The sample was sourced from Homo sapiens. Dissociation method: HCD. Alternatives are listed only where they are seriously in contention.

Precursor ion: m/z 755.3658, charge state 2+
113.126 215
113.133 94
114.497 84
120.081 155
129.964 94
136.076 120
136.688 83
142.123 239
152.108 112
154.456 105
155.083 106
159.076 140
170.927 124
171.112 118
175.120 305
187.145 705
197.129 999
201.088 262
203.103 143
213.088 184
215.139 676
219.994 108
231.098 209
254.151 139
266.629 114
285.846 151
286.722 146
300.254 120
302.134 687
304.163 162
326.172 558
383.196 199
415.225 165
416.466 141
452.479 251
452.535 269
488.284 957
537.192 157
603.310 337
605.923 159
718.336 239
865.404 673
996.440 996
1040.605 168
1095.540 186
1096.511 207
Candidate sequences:
1. LTEAVMFDDAIER (99%)
Modified residues: none; Formula: C65H104N16O23S; Calculated monoisotopic mass: 1508.7181 Da; Matched intensity: 68%; Bonds covered: 9 of 12; Species: Homo sapiens; Observed mass: 1508.717 Da; Order taken from the database: L1-T2, E3-A4, A10-I11
Peak identities: 197.13 -> b2-H2O, 996.44 -> y8, 488.28 -> y4, 187.15 -> a2, 302.13 -> internal-TEA, 215.14 -> b2, 865.40 -> y7, 326.17 -> b3-H2O, 603.31 -> y5, 175.12 -> y1, 201.09 -> internal-EA, 718.34 -> y6, 231.10 -> internal-TE, 213.09 -> internal-TE-H2O, 415.23 -> b4, 304.16 -> y2, 120.08 -> Imm-F, 203.10 -> internal-TE-CO, 171.11 -> internal-AV